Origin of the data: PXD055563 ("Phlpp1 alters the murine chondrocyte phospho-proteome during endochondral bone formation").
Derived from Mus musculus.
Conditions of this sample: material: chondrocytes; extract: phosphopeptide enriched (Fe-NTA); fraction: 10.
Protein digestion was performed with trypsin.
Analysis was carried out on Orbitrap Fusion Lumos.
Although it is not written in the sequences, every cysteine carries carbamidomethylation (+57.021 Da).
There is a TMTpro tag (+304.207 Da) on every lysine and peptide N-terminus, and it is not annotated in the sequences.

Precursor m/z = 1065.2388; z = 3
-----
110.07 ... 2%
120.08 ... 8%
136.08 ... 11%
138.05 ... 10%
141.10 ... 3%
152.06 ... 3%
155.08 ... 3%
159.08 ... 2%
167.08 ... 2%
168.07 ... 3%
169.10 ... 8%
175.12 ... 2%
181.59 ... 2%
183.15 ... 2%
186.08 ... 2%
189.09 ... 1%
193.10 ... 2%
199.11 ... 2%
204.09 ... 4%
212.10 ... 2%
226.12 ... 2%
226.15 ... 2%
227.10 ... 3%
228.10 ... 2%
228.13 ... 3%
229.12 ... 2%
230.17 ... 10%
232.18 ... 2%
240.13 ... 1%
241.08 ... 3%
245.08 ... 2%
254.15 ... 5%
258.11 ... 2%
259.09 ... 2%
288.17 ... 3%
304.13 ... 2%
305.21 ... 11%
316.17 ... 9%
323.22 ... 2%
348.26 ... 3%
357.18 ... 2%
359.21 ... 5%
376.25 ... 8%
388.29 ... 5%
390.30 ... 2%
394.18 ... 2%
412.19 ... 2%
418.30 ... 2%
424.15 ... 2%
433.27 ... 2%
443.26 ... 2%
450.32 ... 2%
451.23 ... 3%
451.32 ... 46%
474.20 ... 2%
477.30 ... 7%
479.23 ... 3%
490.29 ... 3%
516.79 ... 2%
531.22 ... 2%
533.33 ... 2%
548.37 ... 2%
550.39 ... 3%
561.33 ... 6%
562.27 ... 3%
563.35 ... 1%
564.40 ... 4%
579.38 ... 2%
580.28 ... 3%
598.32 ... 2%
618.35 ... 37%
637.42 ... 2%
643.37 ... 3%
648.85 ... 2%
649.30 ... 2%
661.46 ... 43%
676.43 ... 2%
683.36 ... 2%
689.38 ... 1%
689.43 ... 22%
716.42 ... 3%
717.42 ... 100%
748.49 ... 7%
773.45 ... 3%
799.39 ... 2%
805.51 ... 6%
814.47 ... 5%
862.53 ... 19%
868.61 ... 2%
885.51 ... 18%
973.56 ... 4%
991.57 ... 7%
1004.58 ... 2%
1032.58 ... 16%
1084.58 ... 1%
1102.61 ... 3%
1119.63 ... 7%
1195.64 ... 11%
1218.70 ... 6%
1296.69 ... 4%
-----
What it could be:
1. AGGAGVPAFYTSTGYGTLVQEGGSPIK 0.99
Calculated monoisotopic mass: 3192.6952 Da
Error: -0.2 ppm
Bonds covered: 20 of 26
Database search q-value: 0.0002
Source protein: Succinyl-CoA:3-ketoacid coenzyme A transferase 1, mitochondrial (Oxct1, Q9D0K2)
Protein's organism: Mus musculus
Stretches of unproven order: S12-L18
Assigned peaks: imm F at 120.08, imm Y at 136.08, int(PA-CO) at 141.10, int(TG) at 159.08, int(PA) at 169.10, int(TS) at 189.09, int(VQ) at 228.13, int(GVP) at 254.15, int(QE) at 258.11, intact tag at 305.21, int(PAF) at 316.17, a1 at 348.26, int(VQE) at 357.18, b1 at 376.25, int(FYT-H2O) at 394.18, int(FYT) at 412.19, b2 at 433.27, y1 at 451.32, int(PAFY) at 479.23, b3 at 490.29, a4 at 533.33, b4 at 561.33, y2 at 564.40, int(PAFYT) at 580.28, b5 at 618.35, y3 at 661.46, a6 at 689.43, b6 at 717.42, y4 at 748.49, y5 at 805.51, b7 at 814.47, y6 at 862.53, b8 at 885.51, y7-H2O at 973.56, y7 at 991.57, a9 at 1004.58, b9 at 1032.58, y8-NH3 at 1102.61, y8 at 1119.63, b10 at 1195.64, y9 at 1218.70, b11 at 1296.69